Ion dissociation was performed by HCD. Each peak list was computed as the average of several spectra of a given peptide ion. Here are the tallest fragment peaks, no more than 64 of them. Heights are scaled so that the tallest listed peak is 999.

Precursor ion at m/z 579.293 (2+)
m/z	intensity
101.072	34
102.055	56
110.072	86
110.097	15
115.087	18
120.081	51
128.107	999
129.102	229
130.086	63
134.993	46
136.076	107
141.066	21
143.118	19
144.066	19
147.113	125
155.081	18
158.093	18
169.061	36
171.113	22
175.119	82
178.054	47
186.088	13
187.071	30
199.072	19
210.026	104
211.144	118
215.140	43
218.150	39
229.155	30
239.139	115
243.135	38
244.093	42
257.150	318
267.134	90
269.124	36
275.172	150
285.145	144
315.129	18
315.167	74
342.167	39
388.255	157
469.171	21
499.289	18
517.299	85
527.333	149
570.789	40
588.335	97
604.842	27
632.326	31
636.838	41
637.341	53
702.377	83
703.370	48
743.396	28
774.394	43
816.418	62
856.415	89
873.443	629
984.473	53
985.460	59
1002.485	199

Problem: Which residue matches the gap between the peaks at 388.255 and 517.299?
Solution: A residue mass of 129.043, that of glutamate (E), matches the observed gap of 129.044.

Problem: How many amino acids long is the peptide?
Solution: It has 11 residues.

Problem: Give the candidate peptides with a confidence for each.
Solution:
- [+42.0106]-LEGNNAELGAK | almost certain, 99%

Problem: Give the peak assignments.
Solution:
- 147.113: y1
- 218.150: y2
- 275.172: y3
- 388.255: y4
- 517.299: y5
- 588.335: y6
- 702.377: y7
- 816.418: y8
- 873.443: y9
- 1002.485: y10
- 285.145: b2
- 342.167: b3
- 129.102: y1-H2O
- 130.086: y1-NH3
- 499.289: y5-H2O
- 856.415: y9-NH3
- 984.473: y10-H2O
- 985.460: y10-NH3
- 267.134: b2-H2O
- 128.107: a1
- 257.150: a2
- 143.118: LG-CO internal
- 158.093: NA-CO internal
- 169.061: EG-H2O internal
- 171.113: LG internal
- 186.088: NA internal
- 187.071: EG internal
- 215.140: EL-CO internal
- 243.135: EL internal
- 315.129: NAE internal
- 102.055: immonium E
- 703.370: y7 iso1

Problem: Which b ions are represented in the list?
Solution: b2 and b3.